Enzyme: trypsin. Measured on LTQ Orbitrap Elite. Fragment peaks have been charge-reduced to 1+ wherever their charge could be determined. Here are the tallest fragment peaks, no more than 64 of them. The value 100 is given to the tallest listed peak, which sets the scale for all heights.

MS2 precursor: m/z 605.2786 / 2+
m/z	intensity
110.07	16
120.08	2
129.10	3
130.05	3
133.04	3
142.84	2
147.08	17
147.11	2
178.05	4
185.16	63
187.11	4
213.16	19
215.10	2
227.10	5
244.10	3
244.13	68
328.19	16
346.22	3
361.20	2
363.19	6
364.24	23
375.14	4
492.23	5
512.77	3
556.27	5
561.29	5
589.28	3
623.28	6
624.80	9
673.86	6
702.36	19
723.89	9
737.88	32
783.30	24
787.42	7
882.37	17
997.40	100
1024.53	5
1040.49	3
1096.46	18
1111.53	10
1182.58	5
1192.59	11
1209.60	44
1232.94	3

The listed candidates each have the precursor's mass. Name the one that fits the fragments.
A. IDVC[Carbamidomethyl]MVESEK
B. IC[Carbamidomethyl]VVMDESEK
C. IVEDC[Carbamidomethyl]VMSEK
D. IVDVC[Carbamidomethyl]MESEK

Answer D: IVDVC[Carbamidomethyl]MESEK.

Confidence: 0.99
Fragment assignments: {"y1-H2O": 129.10, "imm. C(cam)": 133.04, "y1": 147.11, "a2": 185.16, "internal VD-CO": 187.11, "b2": 213.16, "internal VD": 215.10, "b3": 328.19, "y3": 363.19, "internal DVC[Carbamidomethyl]": 375.14, "y4": 492.23, "y5": 623.28, "y6": 783.30, "y7": 882.37, "y8": 997.40, "y9": 1096.46}